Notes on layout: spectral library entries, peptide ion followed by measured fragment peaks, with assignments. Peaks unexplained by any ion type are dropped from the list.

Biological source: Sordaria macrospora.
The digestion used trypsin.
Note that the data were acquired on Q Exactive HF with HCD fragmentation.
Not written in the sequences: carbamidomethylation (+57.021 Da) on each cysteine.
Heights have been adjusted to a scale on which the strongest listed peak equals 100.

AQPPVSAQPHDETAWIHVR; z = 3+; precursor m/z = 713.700
1360.676 100 <y(11)>
175.119 60 <y(1)>
1126.553 58 <y(9)>
169.134 48 <PV-CO internal>
200.103 47 <b(2)>
580.310 46 <b(6)>
183.077 42 <b(2)-NH3>
882.492 21 <y(7)>
411.245 17 <y(3)>
1011.537 15 <y(8)>
197.127 14 <PV internal>
294.181 12 <PPV internal>
781.439 11 <y(6)>
Match confidence: 0.99

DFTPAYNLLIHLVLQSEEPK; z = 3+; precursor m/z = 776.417
235.108 100 <a(2)>
244.166 38 <y(2)>
263.103 34 <b(2)>
1179.645 23 <y(10)>
929.487 15 <y(8)>
1292.718 14 <y(11)>
559.286 12 <PAYNL internal>
169.097 10 <PA internal>
830.422 10 <y(7)>
1042.575 8 <y(9)>
672.372 8 <PAYNLL internal>
364.150 8 <b(3)>
355.198 5 <y(3)-H2O>
446.203 5 <PAYN internal>
589.282 4 <y(5)>
1720.932 4 <b(15)-H2O>
391.197 4 <YNL internal>
1405.793 3 <y(12)>
251.150 3 <IH internal>
341.220 3 <NLL internal>
278.113 2 <YN internal>
332.159 2 <PAY internal>
Match confidence: 0.99

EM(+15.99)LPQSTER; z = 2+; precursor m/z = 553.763
717.354 100 <y(6)>
86.097 56 <L/I immonium>
259.075 55 <b(2)-H2O>
277.085 37 <b(2)>
175.119 26 <y(1)>
492.241 25 <y(4)>
830.431 21 <y(7)>
620.299 16 <y(5)>
226.118 14 <PQ internal>
213.087 8 <b(2)-CH4SO>
372.160 4 <b(3)-H2O>
84.045 4 <E-H2O immonium>
603.272 4 <y(5)-NH3>
Match confidence: 0.99

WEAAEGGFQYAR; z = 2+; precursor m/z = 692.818
1069.511 100 <y(10)>
159.092 71 <W immonium>
798.391 63 <y(7)>
927.437 47 <y(8)>
998.467 42 <y(9)>
316.129 41 <b(2)>
288.135 36 <a(2)>
387.167 27 <b(3)>
1198.540 25 <y(11)>
136.076 24 <Y immonium>
120.081 23 <F immonium>
175.119 21 <y(1)>
741.372 17 <y(6)>
101.072 9 <Q immonium>
143.083 8 <AA internal>
409.219 7 <y(3)>
246.155 7 <y(2)>
102.056 6 <E immonium>
Match confidence: 0.99